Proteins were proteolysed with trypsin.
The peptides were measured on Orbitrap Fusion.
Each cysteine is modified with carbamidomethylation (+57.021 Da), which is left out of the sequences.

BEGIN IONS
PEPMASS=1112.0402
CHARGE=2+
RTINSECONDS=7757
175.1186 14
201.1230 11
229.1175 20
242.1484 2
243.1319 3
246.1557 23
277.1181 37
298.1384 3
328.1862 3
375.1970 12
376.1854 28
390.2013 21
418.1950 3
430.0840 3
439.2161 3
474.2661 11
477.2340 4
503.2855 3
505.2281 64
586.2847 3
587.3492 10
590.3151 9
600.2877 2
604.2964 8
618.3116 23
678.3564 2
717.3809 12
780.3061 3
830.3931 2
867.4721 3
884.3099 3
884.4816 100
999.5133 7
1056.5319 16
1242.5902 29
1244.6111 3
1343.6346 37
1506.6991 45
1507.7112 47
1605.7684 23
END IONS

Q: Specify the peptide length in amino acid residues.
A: It has 20 residues.

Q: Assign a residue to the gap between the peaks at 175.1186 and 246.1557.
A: Spacing 71.0371 -> alanine (A), residue mass 71.0371.

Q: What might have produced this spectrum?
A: DLFEIVYTEGGDPAEIVEAR (prob. 0.99)

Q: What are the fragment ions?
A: 175.1186: y1, 246.1557: y2, 375.1970: y3, 474.2661: y4, 587.3492: y5, 884.4816: y8, 999.5133: y9, 1056.5319: y10, 1242.5902: y12, 1343.6346: y13, 1506.6991: y14, 1605.7684: y15, 229.1175: b2, 376.1854: b3, 505.2281: b4, 618.3116: b5, 717.3809: b6, 201.1230: a2, 477.2340: a4, 590.3151: a5, 243.1319: internal EI, 277.1181: internal FE, 298.1384: internal PAE, 390.2013: internal LFE, 503.2855: internal LFEI, 1507.7112: y14 isotope

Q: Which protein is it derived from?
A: Aspartyl/glutamyl-tRNA(Asn/Gln) amidotransferase subunit B (gatB, Q5LPK1, Ruegeria pomeroyi), residues 418 to 437.

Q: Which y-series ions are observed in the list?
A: y1, y2, y3, y4, y5, y8, y9, y10, y12, y13, y14 and y15.

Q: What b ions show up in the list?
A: b2, b3, b4, b5 and b6.

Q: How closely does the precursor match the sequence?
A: m/z (calc) = 1112.0444; error = -3.8 ppm.